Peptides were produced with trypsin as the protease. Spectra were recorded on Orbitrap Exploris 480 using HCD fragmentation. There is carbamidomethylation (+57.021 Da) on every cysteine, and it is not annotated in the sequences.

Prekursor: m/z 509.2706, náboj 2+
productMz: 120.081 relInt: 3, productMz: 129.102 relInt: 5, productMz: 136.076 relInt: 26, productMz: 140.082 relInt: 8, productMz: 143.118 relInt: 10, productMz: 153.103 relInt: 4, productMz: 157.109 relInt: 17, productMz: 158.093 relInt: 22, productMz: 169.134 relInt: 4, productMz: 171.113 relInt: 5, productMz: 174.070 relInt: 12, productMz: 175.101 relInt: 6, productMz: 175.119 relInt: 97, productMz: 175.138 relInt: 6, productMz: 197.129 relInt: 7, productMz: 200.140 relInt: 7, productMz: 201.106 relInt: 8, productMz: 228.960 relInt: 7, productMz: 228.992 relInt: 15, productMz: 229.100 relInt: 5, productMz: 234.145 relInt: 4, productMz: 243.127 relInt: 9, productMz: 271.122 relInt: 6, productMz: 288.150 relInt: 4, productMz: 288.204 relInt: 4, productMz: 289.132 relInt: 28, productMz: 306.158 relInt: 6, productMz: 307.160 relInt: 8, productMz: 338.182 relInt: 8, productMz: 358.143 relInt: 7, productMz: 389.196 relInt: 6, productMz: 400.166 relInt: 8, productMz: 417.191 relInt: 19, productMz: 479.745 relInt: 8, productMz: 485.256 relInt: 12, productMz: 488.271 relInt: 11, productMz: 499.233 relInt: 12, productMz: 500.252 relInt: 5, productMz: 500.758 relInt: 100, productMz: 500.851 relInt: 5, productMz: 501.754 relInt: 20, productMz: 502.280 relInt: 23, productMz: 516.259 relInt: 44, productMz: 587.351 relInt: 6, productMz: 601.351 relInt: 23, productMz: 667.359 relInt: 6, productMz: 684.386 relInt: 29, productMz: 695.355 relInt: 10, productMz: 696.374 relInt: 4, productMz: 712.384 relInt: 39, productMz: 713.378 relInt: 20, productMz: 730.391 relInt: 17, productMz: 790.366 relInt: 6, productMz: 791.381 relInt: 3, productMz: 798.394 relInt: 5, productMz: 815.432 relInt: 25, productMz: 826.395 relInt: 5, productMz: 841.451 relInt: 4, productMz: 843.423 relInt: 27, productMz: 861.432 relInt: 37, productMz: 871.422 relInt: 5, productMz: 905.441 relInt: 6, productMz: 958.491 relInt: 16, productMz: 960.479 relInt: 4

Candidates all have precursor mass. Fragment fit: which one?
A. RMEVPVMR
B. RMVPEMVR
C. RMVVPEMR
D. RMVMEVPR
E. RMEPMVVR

A (RMEVPVMR). How many b and y ions does each candidate match? 12 for A, 6 for B, 7 for C, 5 for D and 7 for E.

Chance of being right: 99%
Peak assignments:
ion	m/z
y1	175.119
y2	306.158
y4	502.280
y5	601.351
y6	730.391
y7	861.432
b2	288.150
b3	417.191
b4	516.259
b5++	307.160
b6	712.384
b7	843.423
y1-H2O	157.109
y1-NH3	158.093
y2-NH3	289.132
y4-NH3	485.256
y4-NH3++	243.127
b2-NH3	271.122
b3-NH3	400.166
b4-NH3	499.233
b6-NH3	695.355
b7-NH3	826.395
a3	389.196
a6	684.386
a7	815.432
parent-NH3++	500.758
internal VP-CO	169.134
internal VP	197.129